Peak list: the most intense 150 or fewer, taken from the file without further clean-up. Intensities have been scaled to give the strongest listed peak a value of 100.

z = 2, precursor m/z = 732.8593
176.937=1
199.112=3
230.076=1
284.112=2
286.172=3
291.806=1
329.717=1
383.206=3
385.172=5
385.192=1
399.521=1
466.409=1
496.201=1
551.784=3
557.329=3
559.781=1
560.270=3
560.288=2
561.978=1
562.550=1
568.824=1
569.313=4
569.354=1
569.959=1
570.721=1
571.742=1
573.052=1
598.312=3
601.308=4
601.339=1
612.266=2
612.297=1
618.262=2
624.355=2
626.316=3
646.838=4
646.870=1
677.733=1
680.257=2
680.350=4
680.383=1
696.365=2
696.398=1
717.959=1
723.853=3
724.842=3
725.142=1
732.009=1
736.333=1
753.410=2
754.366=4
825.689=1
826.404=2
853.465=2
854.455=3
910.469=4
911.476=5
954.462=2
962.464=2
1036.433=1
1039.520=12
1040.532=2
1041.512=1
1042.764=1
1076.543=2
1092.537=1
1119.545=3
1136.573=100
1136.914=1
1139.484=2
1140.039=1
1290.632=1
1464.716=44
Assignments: y5 at 624.355 | y7 +TQ at 853.465 | y8 +G at 910.469 | y9 +E at 1039.520 | y10 +P at 1136.573 | y12²⁺ +GV at 646.838 | b2 +[Carbamidomethyl]-DG at 230.076 | b6 at 612.266 | b9 +TQL at 954.462 | y10-NH3 at 1119.545 | y10-H2O²⁺ at 559.781 | y10-NH3²⁺ at 560.288 | precursor-H2O²⁺ at 723.853 | precursor at 1464.716 | PEGT internal at 385.172 | PEGTQL internal at 626.316 | y9 13C at 1040.532
Peptide: [Carbamidomethyl]-DGVPEGTQLQAHR
Reliability: weak, 55%
Other contenders: D[Carbamidomethyl]GVPEGTQLQAHR [very weak, 35%]
The doubt is over which residue is modified.

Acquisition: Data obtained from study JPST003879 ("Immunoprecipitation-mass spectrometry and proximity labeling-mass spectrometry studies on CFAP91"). The sample originates from Mus musculus. The sample: method: nanoLC-MS/MS, timsTOF Pro. The enzyme used for digestion was trypsin.